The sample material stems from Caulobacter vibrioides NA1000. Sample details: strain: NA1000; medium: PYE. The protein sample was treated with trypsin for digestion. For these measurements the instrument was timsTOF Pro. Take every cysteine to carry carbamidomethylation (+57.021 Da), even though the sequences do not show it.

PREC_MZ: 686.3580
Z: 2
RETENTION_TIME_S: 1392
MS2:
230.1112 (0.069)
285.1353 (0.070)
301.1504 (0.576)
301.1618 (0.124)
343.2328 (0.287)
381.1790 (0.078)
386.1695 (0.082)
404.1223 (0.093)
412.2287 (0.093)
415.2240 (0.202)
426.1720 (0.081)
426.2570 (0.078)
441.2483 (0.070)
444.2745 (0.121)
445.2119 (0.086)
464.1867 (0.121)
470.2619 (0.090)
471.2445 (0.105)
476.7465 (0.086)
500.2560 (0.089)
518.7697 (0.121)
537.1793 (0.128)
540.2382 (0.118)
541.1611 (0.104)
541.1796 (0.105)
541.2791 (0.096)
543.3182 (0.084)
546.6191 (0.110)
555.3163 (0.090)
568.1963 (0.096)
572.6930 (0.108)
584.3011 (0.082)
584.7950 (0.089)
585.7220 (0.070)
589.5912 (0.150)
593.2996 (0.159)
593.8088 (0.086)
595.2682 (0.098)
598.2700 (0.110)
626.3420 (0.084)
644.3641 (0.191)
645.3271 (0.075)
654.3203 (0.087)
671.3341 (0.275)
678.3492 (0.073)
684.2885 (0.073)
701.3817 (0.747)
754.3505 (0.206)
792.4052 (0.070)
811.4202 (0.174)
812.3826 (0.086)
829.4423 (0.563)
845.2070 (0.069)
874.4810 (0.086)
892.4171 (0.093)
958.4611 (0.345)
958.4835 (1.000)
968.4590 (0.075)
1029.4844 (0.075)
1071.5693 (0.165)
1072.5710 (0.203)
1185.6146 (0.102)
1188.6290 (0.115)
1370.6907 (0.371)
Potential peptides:
1. SVNIEQGAETPVK, 99%
PTMs: none | Elemental formula: C58H98N16O22 | Monoisotopic mass: 1370.7042 Da | Precursor error: -2.0 ppm | Matched intensity: 50% | Cleavages seen: 7 of 12 | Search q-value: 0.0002 | From protein: TetR family transcriptional regulator (CCNA_00769, A0A0H3C4K4) | Protein positions: 5-17 | Precursor neutral mass: 1370.701 Da | Termini: one end was not made by the enzyme | Residues the ladder does not order: S1-V2, A8-T10, P11-K13
Fragment matches: b3 (301.1504); y3 (343.2328); internal-EQGA (386.1695); y8++ (415.2240); y5-H2O (555.3163); y11-H2O++ (584.3011); y11-NH3++ (584.7950); y6-H2O (626.3420); y6 (644.3641); b6 (671.3341); y7 (701.3817); y8-H2O (811.4202); y8 (829.4423); y9 (958.4835); b10 (1029.4844); y10 (1071.5693); y10 isotope (1072.5710); y11 (1185.6146)